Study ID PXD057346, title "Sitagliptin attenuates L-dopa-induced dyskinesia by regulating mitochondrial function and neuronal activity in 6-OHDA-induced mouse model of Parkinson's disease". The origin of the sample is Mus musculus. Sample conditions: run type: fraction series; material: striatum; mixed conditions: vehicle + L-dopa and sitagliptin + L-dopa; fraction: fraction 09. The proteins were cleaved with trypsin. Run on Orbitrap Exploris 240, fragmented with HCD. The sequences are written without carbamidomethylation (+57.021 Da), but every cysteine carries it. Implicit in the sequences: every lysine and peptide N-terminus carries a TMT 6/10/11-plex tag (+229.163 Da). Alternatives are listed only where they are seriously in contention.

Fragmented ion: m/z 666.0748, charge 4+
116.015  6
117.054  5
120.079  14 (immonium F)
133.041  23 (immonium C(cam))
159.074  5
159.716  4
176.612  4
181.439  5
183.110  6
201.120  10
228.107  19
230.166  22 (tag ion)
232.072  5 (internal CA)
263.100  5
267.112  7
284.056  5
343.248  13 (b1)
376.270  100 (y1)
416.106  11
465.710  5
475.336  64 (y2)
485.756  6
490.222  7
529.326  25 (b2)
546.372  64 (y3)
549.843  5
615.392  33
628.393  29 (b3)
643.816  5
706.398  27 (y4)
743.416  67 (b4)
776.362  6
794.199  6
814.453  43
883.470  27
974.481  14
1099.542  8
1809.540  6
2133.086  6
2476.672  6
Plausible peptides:
* LWVDSCSEM(+15.99)FGGLDICAVK (90%)
Theoretical neutral mass: 2660.3054 Da | Intensity explained: 62% | Backbone bonds with an ion: 8 of 18 | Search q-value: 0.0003 | Protein: Synapsin-3 (Syn3, Q8JZP2) | Location: 333-351 | Observed mass: 2660.270 Da | Residues whose order the peaks leave open: S5-I15